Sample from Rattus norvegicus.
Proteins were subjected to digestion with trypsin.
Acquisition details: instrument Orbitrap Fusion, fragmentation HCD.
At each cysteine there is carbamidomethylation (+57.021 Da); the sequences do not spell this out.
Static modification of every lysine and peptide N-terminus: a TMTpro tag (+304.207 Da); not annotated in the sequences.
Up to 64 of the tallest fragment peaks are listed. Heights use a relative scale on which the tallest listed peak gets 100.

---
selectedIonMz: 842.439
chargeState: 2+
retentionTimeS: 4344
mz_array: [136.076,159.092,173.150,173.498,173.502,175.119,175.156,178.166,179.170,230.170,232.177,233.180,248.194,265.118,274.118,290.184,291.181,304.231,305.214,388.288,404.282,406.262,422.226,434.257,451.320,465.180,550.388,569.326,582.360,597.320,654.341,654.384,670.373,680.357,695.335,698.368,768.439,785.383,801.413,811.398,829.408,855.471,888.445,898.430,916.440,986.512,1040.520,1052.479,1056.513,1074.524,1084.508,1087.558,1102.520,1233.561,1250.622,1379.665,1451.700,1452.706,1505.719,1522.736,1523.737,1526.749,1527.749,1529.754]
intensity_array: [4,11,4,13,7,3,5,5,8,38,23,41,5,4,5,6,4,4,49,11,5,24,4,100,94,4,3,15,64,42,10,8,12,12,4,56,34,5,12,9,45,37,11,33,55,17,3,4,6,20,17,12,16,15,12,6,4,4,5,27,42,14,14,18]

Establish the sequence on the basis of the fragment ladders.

For the precursor at m/z 842.439 in charge state 2+, the neutral mass is 1682.863 Da.

For the y series, read from the C-terminus and start from water plus a proton (19.018):
y1 451.320: +432.302 = K(+304.21)
y2 582.360: +131.040 = M
y3 768.439: +186.079 = W
y4 855.471: +87.032 = S
y5 986.512: +131.041 = M
y6 1087.558: +101.046 = T
y7 1250.622: +163.064 = Y
Taking the last y ion from MH+ leaves 433.25 = E with the terminal +304.21

b ions in order from the N-terminus, measured from a proton (1.007):
b1 434.257: +433.250 = E with the terminal +304.21
b2 597.320: +163.063 = Y
b3 698.368: +101.048 = T
b4 829.408: +131.040 = M
b5 916.440: +87.032 = S
b6 1102.520: +186.080 = W
b7 1233.561: +131.041 = M
How far from the last b ion to MH+ minus water? 432.30 = K(+304.21)

This spectrum was matched to EYTMSWMK, which has a computed mass of 1682.866 Da.

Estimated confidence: secure, 99%
Peak assignments: 451.320 = y_1 | 582.360 = y_2 | 768.439 = y_3 | 855.471 = y_4 | 986.512 = y_5 | 1087.558 = y_6 | 1250.622 = y_7 | 434.257 = b_1 | 597.320 = b_2 | 698.368 = b_3 | 829.408 = b_4 | 916.440 = b_5 | 1102.520 = b_6 | 1233.561 = b_7 | 680.357 = b_3-H2O | 811.398 = b_4-H2O | 898.430 = b_5-H2O | 1084.508 = b_6-H2O | 406.262 = a_1 | 569.326 = a_2 | 670.373 = a_3 | 801.413 = a_4 | 888.445 = a_5 | 1074.524 = a_6 | 265.118 = int YT | 274.118 = int SW | 136.076 = Y immonium | 159.092 = W immonium | 305.214 = intact tag